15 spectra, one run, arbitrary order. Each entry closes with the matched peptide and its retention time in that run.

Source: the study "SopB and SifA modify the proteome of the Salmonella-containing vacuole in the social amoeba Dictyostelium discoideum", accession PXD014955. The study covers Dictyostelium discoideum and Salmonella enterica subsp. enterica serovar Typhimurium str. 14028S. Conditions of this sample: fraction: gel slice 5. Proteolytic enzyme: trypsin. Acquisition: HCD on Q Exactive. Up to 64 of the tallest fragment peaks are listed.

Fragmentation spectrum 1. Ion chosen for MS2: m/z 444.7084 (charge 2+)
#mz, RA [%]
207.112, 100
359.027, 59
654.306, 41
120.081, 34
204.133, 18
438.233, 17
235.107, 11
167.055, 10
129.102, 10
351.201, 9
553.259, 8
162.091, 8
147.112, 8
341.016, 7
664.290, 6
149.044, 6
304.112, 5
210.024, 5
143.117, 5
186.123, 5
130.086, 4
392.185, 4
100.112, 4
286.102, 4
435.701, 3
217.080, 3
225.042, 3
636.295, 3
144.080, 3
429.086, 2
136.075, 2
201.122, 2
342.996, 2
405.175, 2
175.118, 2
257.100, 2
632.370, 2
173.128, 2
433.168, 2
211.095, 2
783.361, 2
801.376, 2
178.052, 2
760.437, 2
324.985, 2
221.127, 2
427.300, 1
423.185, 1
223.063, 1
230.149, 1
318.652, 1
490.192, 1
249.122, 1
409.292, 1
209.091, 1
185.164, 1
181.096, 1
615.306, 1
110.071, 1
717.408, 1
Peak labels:
mz,ion
147.11,y1+
204.13,y2+
351.20,y3+
438.23,y4+
553.26,y5+
654.31,y6+
801.38,y7+
235.11,b2+
129.10,y1-H2O+
130.09,y1-NH3+
186.12,y2-H2O+
636.30,y6-H2O+
318.65,y6-H2O++
783.36,y7-H2O+
392.19,y7-H2O++
433.17,b4-H2O+
207.11,a2+
435.70,precursor-H2O++
217.08,internal TD
221.13,internal FT-CO
249.12,internal FT
286.10,internal TDS-H2O
304.11,internal TDS
120.08,immonium F
ID: SFTDSFGK - 99%
RT: 10.0 min

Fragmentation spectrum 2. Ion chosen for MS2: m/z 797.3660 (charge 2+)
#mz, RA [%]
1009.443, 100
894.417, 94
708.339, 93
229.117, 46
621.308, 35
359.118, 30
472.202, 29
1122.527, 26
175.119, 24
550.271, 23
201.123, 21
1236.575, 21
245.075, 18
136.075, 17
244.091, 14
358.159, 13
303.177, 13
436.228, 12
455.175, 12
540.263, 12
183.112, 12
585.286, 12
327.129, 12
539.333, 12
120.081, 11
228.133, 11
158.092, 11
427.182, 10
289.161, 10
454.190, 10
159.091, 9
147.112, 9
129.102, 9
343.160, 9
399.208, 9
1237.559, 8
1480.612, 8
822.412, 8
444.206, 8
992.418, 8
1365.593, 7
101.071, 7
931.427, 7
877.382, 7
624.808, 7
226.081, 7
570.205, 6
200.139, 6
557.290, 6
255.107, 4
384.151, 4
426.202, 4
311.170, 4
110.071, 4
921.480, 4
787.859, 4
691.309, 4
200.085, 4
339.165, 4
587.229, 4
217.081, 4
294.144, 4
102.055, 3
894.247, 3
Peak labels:
mz,ion
175.12,y1+
289.16,y2+
436.23,y3+
550.27,y4+
621.31,y5+
708.34,y6+
894.42,y7+
1009.44,y8+
1122.53,y9+
1236.58,y10+
229.12,b2+
358.16,b3+
472.20,b4+
585.29,b5+
158.09,y1-NH3+
691.31,y6-NH3+
992.42,y8-NH3+
454.19,b4-H2O+
455.18,b4-NH3+
201.12,a2+
444.21,a4+
557.29,a5+
200.14,internal NL-CO
217.08,internal DE-CO
226.08,internal EN-H2O
228.13,internal NL
244.09,internal EN
245.08,internal DE
343.16,internal NLD
359.12,internal DEN
102.06,immonium E
120.08,immonium F
159.09,immonium W
ID: IDENLDWSANFNR - 99%
RT: 15.9 min

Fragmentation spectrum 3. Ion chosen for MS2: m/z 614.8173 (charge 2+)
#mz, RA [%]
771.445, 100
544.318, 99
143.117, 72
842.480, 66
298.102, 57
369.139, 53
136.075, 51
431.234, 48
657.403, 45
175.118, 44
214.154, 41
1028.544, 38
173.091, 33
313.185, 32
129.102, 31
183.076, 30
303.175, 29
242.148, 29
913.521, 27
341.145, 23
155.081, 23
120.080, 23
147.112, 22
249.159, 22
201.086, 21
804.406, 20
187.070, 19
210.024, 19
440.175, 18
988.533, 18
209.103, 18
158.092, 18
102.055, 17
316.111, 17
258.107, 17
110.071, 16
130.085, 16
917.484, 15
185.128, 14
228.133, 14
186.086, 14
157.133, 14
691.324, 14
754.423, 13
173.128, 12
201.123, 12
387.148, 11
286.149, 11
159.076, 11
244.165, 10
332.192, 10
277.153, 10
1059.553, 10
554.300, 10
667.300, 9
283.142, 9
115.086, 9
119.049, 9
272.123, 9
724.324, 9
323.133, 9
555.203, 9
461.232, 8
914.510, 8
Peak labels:
mz,ion
175.12,y1+
303.18,y2+
431.23,y3+
544.32,y4+
657.40,y5+
771.45,y6+
842.48,y7+
913.52,y8+
1028.54,y9+
201.09,b2+
316.11,b3+
387.15,b4+
158.09,y1-NH3+
286.15,y2-NH3+
754.42,y6-NH3+
183.08,b2-H2O+
298.10,b3-H2O+
369.14,b4-H2O+
440.18,b5-H2O+
555.20,b6-NH3+
667.30,b7-H2O+
102.06,a1+
173.09,a2+
159.08,internal AD-CO
186.09,internal AN
187.07,internal AD
214.15,internal LQ-CO
228.13,internal NI
242.15,internal LQ
258.11,internal ADA
ID: EADAANILQQR - 99%
RT: 10.5 min

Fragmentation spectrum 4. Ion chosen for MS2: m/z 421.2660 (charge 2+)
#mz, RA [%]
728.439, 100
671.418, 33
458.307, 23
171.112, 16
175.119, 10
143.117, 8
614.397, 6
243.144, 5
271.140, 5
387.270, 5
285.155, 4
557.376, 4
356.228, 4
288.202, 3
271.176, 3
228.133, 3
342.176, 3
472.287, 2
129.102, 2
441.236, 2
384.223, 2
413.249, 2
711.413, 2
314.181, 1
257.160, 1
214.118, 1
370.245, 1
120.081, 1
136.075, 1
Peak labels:
mz,ion
175.12,y1+
288.20,y2+
387.27,y3+
458.31,y4+
557.38,y5+
614.40,y6+
671.42,y7+
728.44,y8+
171.11,b2+
228.13,b3+
285.16,b4+
384.22,b5+
271.18,y2-NH3+
370.25,y3-NH3+
711.41,y8-NH3+
143.12,a2+
257.16,a4+
356.23,a5+
214.12,internal GGV
271.14,internal GGGV
ID: IGGGVAVIR - 99%
RT: 9.4 min

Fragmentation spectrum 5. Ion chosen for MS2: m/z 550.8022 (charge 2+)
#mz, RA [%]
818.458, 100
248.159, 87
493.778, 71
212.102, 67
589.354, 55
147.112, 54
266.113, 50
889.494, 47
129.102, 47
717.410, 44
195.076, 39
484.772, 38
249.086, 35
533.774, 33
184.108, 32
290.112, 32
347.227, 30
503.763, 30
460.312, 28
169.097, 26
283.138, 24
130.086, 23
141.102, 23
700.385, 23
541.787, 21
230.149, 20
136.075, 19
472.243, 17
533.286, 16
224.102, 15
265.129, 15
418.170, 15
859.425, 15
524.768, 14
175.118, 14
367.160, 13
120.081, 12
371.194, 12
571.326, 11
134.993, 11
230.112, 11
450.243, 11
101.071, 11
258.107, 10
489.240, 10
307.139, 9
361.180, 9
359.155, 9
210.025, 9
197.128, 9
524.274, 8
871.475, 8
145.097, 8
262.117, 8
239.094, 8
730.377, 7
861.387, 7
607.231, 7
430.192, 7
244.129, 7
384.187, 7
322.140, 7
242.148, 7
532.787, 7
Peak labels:
mz,ion
147.11,y1+
248.16,y2+
347.23,y3+
460.31,y4+
589.35,y5+
717.41,y6+
818.46,y7+
889.49,y8+
493.78,y9++
212.10,b2+
283.14,b3+
384.19,b4+
129.10,y1-H2O+
130.09,y1-NH3+
230.15,y2-H2O+
700.39,y6-NH3+
484.77,y9-H2O++
195.08,b2-NH3+
265.13,b3-H2O+
266.11,b3-NH3+
367.16,b4-NH3+
184.11,a2+
141.10,internal PA-CO
169.10,internal PA
230.11,internal TQ
258.11,internal QE
359.16,internal TQE
371.19,internal QEL
430.19,internal ATQE
101.07,immonium Q
ID: NPATQELVTK - 99%
RT: 8.3 min

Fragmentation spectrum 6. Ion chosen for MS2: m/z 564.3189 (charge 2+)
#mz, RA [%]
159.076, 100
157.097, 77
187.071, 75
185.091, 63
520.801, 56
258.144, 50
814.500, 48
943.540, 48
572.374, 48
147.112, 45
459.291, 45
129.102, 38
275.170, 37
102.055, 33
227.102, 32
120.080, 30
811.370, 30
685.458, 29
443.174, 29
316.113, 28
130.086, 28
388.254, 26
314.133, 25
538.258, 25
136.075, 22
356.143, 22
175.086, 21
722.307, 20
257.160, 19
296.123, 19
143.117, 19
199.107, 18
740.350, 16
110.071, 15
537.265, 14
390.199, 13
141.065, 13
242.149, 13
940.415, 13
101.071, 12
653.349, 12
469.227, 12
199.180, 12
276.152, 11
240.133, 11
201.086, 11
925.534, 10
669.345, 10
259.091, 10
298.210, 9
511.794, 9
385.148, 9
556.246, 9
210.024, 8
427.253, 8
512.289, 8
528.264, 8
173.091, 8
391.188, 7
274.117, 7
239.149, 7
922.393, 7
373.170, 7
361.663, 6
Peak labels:
mz,ion
147.11,y1+
275.17,y2+
388.25,y3+
459.29,y4+
572.37,y5+
685.46,y6+
814.50,y7+
943.54,y8+
520.80,y9++
185.09,b2+
314.13,b3+
443.17,b4+
669.35,b6+
129.10,y1-H2O+
130.09,y1-NH3+
257.16,y2-H2O+
258.14,y2-NH3+
925.53,y8-H2O+
511.79,y9-H2O++
512.29,y9-NH3++
296.12,b3-H2O+
157.10,a2+
199.11,internal PE-CO
227.10,internal PE
242.15,internal IQ
259.09,internal EE
298.21,internal ILA
356.14,internal PEE
427.25,internal EILA
469.23,internal PEEI
653.35,internal PEEILA
101.07,immonium Q
102.06,immonium E
ID: SPEEILAIQK - 99%
RT: 12.1 min

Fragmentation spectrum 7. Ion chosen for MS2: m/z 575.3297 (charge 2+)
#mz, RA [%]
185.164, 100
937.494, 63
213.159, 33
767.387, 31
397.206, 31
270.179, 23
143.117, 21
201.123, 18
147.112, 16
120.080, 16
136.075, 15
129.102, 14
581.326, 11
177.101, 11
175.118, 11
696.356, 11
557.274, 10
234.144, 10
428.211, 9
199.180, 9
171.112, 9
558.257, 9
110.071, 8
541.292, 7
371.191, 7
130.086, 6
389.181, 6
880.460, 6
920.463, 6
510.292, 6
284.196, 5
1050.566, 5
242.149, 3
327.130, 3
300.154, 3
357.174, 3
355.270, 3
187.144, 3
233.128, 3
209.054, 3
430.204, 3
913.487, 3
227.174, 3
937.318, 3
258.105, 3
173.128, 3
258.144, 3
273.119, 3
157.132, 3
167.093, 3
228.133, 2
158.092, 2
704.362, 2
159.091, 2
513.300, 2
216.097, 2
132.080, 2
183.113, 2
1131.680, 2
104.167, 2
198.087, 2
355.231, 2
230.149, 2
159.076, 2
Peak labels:
mz,ion
147.11,y1+
234.14,y2+
397.21,y3+
510.29,y4+
581.33,y5+
696.36,y6+
767.39,y7+
937.49,y9+
213.16,b2+
270.18,b3+
129.10,y1-H2O+
130.09,y1-NH3+
920.46,y9-NH3+
185.16,a2+
143.12,internal LG-CO
171.11,internal LG
242.15,internal GLA
258.11,internal ADA
284.20,internal LGL
300.15,internal LAD
355.23,internal LGLA
357.17,internal GLAD
371.19,internal LADA
136.08,immonium Y
ID: VLGLADAIYSK - 99%
RT: 14.9 min

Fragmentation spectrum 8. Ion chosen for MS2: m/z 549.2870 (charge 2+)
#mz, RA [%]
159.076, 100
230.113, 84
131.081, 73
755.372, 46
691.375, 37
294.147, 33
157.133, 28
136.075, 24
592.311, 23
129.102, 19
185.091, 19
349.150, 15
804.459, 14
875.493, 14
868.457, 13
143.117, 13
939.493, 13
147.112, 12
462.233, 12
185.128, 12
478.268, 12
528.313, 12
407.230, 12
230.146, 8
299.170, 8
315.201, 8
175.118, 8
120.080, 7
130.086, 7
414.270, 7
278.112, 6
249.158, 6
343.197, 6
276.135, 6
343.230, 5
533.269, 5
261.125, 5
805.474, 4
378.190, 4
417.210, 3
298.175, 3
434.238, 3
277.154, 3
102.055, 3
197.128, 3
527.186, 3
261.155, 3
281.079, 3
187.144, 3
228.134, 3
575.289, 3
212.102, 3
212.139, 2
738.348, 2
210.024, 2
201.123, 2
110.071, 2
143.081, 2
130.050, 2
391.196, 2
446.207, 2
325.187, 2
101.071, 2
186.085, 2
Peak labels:
mz,ion
147.11,y1+
294.15,y2+
407.23,y3+
478.27,y4+
592.31,y5+
755.37,y6+
378.19,y6++
868.46,y7+
939.49,y8+
159.08,b2+
230.11,b3+
343.20,b4+
129.10,y1-H2O+
130.09,y1-NH3+
276.14,y2-H2O+
343.23,y3-CH4SO+
414.27,y4-CH4SO+
528.31,y5-CH4SO+
575.29,y5-NH3+
691.38,y6-CH4SO+
738.35,y6-NH3+
804.46,y7-CH4SO+
875.49,y8-CH4SO+
212.10,b3-H2O+
325.19,b4-H2O+
131.08,a2+
315.20,a4+
143.08,internal AA
157.13,internal AL-CO
185.13,internal AL
186.09,internal NA
249.16,internal LY-CO
261.13,internal IM[Oxidation]
277.15,internal LY
278.11,internal YN
299.17,internal NAI
349.15,internal YNA
391.20,internal LYN
446.21,internal NAIM[Oxidation]
462.23,internal ALYN
136.08,immonium Y
ID: SAALYNAIM[Oxidation]K - 99%
RT: 10.0 min

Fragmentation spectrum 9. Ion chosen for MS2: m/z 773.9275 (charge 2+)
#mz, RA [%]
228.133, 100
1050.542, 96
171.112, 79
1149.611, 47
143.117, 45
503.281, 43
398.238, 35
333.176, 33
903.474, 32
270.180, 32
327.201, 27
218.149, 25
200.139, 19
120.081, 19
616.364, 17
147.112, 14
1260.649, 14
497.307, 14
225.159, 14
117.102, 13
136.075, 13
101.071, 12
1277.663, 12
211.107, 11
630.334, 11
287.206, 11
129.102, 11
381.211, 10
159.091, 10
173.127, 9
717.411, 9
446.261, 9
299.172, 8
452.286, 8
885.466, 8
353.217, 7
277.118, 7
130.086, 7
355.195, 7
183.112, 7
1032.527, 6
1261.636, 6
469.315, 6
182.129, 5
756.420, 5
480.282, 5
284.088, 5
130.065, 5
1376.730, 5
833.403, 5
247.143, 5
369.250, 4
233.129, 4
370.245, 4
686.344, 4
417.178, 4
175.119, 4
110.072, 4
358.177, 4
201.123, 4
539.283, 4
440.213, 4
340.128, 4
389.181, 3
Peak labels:
mz,ion
147.11,y1+
218.15,y2+
333.18,y3+
446.26,y4+
503.28,y5+
616.36,y6+
717.41,y7+
903.47,y9+
1050.54,y10+
1149.61,y11+
1277.66,y12+
1376.73,y13+
171.11,b2+
270.18,b3+
398.24,b4+
497.31,b5+
129.10,y1-H2O+
130.09,y1-NH3+
200.14,y2-H2O+
201.12,y2-NH3+
756.42,y8-H2O+
885.47,y9-H2O+
1032.53,y10-H2O+
1260.65,y12-NH3+
630.33,y12-H2O++
381.21,b4-NH3+
480.28,b5-NH3+
143.12,a2+
370.25,a4+
469.32,a5+
228.13,internal VQ
247.14,internal VF
277.12,internal FE
327.20,internal VVQ
101.07,immonium Q
120.08,immonium F
ID: AVVQVFEGTIGIDAK - 99%
RT: 17.2 min

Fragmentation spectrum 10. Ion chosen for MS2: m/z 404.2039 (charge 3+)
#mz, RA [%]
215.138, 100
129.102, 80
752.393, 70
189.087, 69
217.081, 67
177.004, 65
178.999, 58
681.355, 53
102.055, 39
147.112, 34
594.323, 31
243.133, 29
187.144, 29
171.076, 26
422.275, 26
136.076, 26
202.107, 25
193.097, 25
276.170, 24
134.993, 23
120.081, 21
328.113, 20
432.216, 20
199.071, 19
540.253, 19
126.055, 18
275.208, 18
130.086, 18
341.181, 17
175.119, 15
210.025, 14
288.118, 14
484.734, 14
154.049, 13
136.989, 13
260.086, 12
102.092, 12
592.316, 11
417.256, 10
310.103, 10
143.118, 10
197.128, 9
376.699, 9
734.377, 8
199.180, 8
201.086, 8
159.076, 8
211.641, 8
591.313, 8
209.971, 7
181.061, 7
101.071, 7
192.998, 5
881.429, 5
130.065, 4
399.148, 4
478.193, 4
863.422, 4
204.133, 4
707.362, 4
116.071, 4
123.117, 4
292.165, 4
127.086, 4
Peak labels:
mz,ion
147.11,y1+
275.21,y2+
422.28,y3+
211.64,y3++
594.32,y5+
681.36,y6+
341.18,y6++
752.39,y7+
376.70,y7++
881.43,y8+
484.73,y9++
243.13,b2+
129.10,y1-H2O+
130.09,y1-NH3+
734.38,y7-H2O+
863.42,y8-H2O+
432.22,y8-H2O++
540.25,y10-H2O++
215.14,a2+
260.09,internal SGD
288.12,internal SEA
102.06,immonium E
120.08,immonium F
ID: LESEASGDFKK - 99%
RT: 5.4 min

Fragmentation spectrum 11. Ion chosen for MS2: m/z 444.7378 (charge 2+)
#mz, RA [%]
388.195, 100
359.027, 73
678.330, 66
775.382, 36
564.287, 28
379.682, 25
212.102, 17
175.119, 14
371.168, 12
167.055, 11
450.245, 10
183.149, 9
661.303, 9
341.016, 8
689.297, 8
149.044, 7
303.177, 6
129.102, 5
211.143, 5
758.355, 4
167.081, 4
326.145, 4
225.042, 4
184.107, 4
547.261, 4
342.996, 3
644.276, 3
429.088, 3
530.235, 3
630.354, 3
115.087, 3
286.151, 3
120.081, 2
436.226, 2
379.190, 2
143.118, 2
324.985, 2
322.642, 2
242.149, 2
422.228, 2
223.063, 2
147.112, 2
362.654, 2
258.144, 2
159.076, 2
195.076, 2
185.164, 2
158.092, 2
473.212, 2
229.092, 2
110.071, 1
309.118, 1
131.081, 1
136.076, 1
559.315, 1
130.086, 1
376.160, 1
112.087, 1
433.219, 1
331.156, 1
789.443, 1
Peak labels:
mz,ion
175.12,y1+
303.18,y2+
450.25,y3+
564.29,y4+
678.33,y5+
775.38,y6+
388.20,y6++
211.14,b2+
158.09,y1-NH3+
286.15,y2-NH3+
433.22,y3-NH3+
547.26,y4-NH3+
661.30,y5-NH3+
331.16,y5-NH3++
758.36,y6-NH3+
379.68,y6-NH3++
183.15,a2+
436.23,precursor-NH3++
184.11,internal PN-CO
212.10,internal PN
229.09,internal NN
326.15,internal PNN
376.16,internal NNF
473.21,internal PNNF
112.09,immonium R-NH3
120.08,immonium F
ID: LPNNFQR - 99%
RT: 8.2 min

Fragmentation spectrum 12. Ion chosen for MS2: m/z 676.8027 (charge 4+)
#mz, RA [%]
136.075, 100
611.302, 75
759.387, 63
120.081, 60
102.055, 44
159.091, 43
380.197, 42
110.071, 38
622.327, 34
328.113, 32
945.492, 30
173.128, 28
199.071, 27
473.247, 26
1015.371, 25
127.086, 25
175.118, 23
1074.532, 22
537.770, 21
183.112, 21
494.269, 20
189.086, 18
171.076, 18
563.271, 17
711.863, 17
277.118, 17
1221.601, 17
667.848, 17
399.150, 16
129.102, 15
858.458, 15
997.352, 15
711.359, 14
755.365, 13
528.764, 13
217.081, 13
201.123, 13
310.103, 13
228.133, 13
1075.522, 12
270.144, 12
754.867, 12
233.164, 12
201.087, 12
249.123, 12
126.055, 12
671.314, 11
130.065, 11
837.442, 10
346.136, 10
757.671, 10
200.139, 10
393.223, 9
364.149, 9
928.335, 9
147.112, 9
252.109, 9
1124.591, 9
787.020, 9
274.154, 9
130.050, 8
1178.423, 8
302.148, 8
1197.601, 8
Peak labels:
mz,ion
175.12,y1+
393.22,y3+
494.27,y4+
622.33,y5+
759.39,y6+
380.20,y6++
858.46,y7+
945.49,y8+
473.25,y8++
1074.53,y9+
537.77,y9++
1221.60,y10+
611.30,y10++
667.85,y11++
711.36,y12++
754.87,y13++
787.02,y20+++
217.08,b2+
528.76,y9-H2O++
199.07,b2-H2O+
328.11,b3-H2O+
399.15,b4-H2O+
928.34,b8-H2O+
1015.37,b9-H2O+
1178.42,b10-H2O+
102.06,a1+
189.09,a2+
173.13,internal SI-CO
183.11,internal SI-H2O
201.09,internal EA
201.12,internal SI
249.12,internal FE-CO
252.11,internal NH
277.12,internal FE
346.14,internal EAY-H2O
364.15,internal EAY
110.07,immonium H
120.08,immonium F
136.08,immonium Y
711.86,y12++ iso1
755.37,y13++ iso1
ID: ESEAYNHDSYSSIFESVHQTAFR - 99%
RT: 15.4 min

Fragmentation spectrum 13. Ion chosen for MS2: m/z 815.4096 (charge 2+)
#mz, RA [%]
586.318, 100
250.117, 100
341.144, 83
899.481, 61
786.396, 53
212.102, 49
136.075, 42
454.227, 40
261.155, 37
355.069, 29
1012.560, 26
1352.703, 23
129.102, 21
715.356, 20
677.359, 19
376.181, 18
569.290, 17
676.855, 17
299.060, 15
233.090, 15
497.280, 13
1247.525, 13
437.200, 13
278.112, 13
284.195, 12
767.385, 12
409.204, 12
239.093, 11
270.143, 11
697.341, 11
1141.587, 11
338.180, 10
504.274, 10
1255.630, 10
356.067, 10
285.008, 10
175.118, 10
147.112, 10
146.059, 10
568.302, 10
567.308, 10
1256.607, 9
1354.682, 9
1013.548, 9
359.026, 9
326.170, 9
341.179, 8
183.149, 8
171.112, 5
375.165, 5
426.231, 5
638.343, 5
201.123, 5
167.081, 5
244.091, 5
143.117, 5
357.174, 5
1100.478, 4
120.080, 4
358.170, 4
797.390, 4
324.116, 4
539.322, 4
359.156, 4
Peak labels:
mz,ion
147.11,y1+
261.16,y2+
376.18,y3+
586.32,y5+
715.36,y6+
786.40,y7+
899.48,y8+
1012.56,y9+
1352.70,y12+
676.86,y12++
278.11,b2+
375.17,b3+
129.10,y1-H2O+
358.17,y3-H2O+
359.16,y3-NH3+
568.30,y5-H2O+
569.29,y5-NH3+
250.12,a2+
212.10,internal PN
244.09,internal NE
326.17,internal PID
341.14,internal PNE
357.17,internal NEI
454.23,internal PNEI
567.31,internal PNEIL
136.08,immonium Y
677.36,y12++ iso1
ID: NYPNEILAEPIDNK - 99%
RT: 14.0 min

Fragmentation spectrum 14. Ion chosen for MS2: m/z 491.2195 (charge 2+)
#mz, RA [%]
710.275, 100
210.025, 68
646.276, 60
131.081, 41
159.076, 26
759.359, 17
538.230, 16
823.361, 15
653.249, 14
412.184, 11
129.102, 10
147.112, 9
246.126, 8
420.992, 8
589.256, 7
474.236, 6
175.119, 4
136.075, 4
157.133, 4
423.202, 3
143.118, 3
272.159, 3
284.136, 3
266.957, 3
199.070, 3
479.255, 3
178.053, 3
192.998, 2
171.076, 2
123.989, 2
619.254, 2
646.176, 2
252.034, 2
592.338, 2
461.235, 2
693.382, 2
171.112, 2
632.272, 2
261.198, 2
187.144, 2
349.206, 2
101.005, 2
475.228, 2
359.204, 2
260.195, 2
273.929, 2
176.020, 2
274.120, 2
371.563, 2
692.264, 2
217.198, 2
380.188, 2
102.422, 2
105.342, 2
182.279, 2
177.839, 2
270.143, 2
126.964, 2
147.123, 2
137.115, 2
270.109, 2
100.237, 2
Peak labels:
mz,ion
175.12,y1+
423.20,y3+
538.23,y4+
653.25,y5+
710.28,y6+
823.36,y7+
412.18,y7++
159.08,b2+
272.16,b3+
359.20,y3-CH4SO+
589.26,y5-CH4SO+
646.28,y6-CH4SO+
692.26,y6-H2O+
759.36,y7-CH4SO+
380.19,y7-CH4SO++
131.08,a2+
143.12,internal IG-CO
171.11,internal IG
ID: SAIGDDM[Oxidation]TR - 99%
RT: 4.1 min

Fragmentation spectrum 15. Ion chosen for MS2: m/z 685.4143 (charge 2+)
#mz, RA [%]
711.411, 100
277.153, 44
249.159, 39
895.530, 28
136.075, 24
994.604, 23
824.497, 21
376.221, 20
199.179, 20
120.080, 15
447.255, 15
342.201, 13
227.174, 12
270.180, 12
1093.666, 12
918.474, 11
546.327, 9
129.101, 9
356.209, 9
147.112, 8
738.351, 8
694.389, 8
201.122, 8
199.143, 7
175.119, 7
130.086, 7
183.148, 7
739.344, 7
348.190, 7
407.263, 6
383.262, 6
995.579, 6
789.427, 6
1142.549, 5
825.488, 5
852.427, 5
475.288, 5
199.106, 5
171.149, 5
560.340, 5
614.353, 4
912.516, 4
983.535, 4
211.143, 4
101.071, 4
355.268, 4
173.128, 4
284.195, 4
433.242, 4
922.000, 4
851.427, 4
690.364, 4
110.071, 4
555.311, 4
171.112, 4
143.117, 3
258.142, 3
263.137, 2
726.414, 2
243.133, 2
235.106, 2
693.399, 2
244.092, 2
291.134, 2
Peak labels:
mz,ion
175.12,y1+
614.35,y6+
711.41,y7+
356.21,y7++
824.50,y8+
895.53,y9+
994.60,y10+
1093.67,y11+
277.15,b2+
376.22,b3+
475.29,b4+
546.33,b5+
693.40,y7-H2O+
694.39,y7-NH3+
249.16,a2+
143.12,internal VA-CO
171.11,internal VA
171.15,internal VV-CO
183.15,internal IP-CO
199.11,internal PT
199.14,internal VV
211.14,internal IP
270.18,internal VVA
284.20,internal VAI
383.26,internal IVVA
136.08,immonium Y
ID: YIVVAIPPTLAGR - 99%
RT: 17.2 min